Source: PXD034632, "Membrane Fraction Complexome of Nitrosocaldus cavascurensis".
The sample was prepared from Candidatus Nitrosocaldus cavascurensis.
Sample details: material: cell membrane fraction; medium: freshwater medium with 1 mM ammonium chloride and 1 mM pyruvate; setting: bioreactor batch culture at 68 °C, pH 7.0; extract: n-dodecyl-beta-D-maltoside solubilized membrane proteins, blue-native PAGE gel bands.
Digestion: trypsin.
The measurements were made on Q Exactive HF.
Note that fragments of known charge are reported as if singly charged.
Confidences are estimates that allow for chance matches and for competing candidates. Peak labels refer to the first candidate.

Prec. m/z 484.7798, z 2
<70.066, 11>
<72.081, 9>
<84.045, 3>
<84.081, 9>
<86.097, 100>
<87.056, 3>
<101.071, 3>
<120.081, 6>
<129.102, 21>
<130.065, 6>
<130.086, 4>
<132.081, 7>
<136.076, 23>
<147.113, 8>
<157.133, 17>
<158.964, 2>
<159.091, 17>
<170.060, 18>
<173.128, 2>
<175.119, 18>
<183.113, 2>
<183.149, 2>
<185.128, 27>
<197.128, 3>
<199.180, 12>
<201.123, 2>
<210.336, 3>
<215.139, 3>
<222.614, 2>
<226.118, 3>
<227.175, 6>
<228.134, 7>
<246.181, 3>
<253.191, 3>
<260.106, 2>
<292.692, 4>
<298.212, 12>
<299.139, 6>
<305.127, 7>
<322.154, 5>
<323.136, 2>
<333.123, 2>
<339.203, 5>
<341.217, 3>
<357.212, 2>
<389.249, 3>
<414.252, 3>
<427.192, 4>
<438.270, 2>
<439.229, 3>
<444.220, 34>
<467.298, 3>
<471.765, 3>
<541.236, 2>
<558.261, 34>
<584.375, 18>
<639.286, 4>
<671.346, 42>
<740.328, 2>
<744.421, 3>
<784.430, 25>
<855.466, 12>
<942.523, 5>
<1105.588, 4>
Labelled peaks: 70.066 -> immonium P, 86.097 -> immonium L/I, 87.056 -> immonium N, 157.133 -> a2, 175.119 -> y1, 185.128 -> b2, 199.180 -> int IL-28, 222.614 -> y4(2+), 227.175 -> int IL, 228.134 -> int LN, 298.212 -> b3, 341.217 -> int ILN, 427.192 -> y4-17, 438.270 -> int ILNP, 444.220 -> y4, 541.236 -> y5-17, 558.261 -> y5, 671.346 -> y6, 784.430 -> y7, 855.466 -> y8
Potential peptides:
1) LAILNPGDR | high, 99%
Mods: none; Error: -0.0 ppm; Matched intensity: 60%; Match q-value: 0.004; Source protein: YNCE-like beta-propeller domain-containing protein (NCAV_0415, A0A2K5APS5); Residues: 227-235; Organism: Candidatus Nitrosocaldus; Observed mass: 967.545 Da; Residues whose order the peaks leave open: P6-D8